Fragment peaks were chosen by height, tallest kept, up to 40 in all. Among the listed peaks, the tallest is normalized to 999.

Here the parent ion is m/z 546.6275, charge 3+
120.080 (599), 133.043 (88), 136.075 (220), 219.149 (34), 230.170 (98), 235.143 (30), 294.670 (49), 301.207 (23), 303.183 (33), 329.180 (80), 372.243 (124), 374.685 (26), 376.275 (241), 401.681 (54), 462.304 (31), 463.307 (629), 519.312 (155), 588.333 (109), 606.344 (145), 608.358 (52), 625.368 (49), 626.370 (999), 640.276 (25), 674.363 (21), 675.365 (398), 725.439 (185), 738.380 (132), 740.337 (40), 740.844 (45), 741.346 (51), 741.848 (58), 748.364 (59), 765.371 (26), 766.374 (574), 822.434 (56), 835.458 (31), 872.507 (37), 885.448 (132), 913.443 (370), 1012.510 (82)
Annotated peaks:
376.275 y1
463.307 y2
626.370 y3
725.439 y4
872.507 y5
301.207 b1
372.243 b2
519.312 b3
606.344 b4
766.374 b5
913.443 b6
1012.510 b7
608.358 y3-H2O
588.333 b4-H2O
748.364 b5-H2O
738.380 a5
885.448 a6
120.080 immonium F
133.043 immonium C(cam)
136.075 immonium Y
230.170 whole tag
Candidate: [TMT6plex]-AAFSC[Carbamidomethyl]FVYSK[TMT6plex]
How sure: almost certain, 99%
Alternatives: none close
Molecular formula: C71[13C]8H118N14[15N]2O19S
Theoretical neutral mass: 1636.8689 Da
Share of listed intensity explained: 82%
Bonds covered: 9 of 9
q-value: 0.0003
Protein match: Mitochondrial intermembrane space import and assembly protein 40 (CTHT_0064920, G0SG38)
Protein positions: 209-218
Protein's organism: Chaetomium thermophilum
Precursor neutral mass: 1636.861 Da

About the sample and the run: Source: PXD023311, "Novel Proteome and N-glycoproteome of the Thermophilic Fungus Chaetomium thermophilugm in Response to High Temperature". Species: Thermochaetoides thermophila. Sample details: strain: CGMCC 3.17990; material: mycelium; medium: CCM medium; time: 3 days growth; temperature: 30, 50 and 55 °C mixed in one TMT set; fraction: 12. Proteolysis: trypsin. Setup: Q Exactive Plus, HCD.